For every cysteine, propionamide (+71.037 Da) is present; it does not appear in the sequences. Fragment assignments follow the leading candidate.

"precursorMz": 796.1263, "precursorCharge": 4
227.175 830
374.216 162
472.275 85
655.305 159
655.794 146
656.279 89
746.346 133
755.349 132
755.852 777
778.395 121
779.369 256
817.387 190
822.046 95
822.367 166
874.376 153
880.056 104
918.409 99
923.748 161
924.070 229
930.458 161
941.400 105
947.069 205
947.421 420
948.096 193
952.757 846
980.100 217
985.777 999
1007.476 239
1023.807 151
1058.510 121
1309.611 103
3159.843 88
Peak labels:
| m/z | ion |
|---|---|
| 374.22 | y3 |
| 746.35 | y6 |
| 817.39 | y7 |
| 930.46 | y8 |
| 1058.51 | y9 |
| 1309.61 | y11 |
| 655.31 | y11++ |
| 779.37 | y20+++ |
| 822.05 | y21+++ |
| 880.06 | y22+++ |
| 923.75 | y23+++ |
| 952.76 | y24+++ |
| 985.78 | y25+++ |
| 227.18 | b2 |
Peptide call: LLVSMCQGNRDENQNVNHQLAQEDAQR - 0.90
PTMs: only the fixed ones; Precursor mass error: -0.9 ppm; Cleavages seen: 12 of 26; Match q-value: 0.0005; Protein: Annexin A7 (ANXA7, P20072); Observed mass: 3180.476 Da; Stretches of unproven order: G8-V16, N17-H18, Q22-D24, A25-R27

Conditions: Sample organism: Bos taurus. Sample details: strain: German Holstein; material: kidney cortex and medulla; medium: total mixed ration, 15% crude protein. Digestion was done with trypsin. Mass spectrometer used: Q Exactive HF.